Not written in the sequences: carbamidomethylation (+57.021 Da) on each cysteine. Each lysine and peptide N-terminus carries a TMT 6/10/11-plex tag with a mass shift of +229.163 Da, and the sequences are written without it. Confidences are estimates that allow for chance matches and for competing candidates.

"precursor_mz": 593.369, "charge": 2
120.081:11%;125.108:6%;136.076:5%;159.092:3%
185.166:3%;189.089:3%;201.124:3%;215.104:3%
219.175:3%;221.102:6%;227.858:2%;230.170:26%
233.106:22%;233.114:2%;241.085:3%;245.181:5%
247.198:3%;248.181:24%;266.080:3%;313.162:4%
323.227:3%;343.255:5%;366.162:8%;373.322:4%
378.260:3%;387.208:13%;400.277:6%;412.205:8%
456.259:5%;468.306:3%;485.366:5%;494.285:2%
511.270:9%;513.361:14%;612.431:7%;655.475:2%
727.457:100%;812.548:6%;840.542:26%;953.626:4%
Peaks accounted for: y2 at 233.114, b1 at 343.255, b2 at 400.277, b3 at 513.361, b4 at 612.431, b5 at 727.457, b6 at 840.542, b7 at 953.626, y2-H2O at 215.104, a3 at 485.366, a6 at 812.548, tag ion at 230.170
Peptide: LGIVDLLVD
Confidence: 0.99
Other candidates: -
PTMs: only the fixed ones
Chemical formula: C52[13C]4H97N10[15N]O16
Monoisotopic mass: 1184.7219 Da
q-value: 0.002
Protein: Trifunctional enzyme subunit alpha, mitochondrial (Mtpalpha, Q9V397)
Position in protein: 226-234
Taxon: Drosophila melanogaster
Measured neutral mass: 1184.723 Da
Termini: one end was not made by the enzyme
Residues whose order the peaks leave open: V8-D9

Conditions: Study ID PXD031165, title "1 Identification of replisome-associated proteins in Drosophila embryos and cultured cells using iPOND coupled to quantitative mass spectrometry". Source species: Drosophila melanogaster. Sample details: extract: iPOND streptavidin pull-down of EdU-labelled nascent chromatin; multiplexed conditions: EdU pulse and thymidine chase replicates. Digestion was done with trypsin. Ion dissociation was performed by HCD.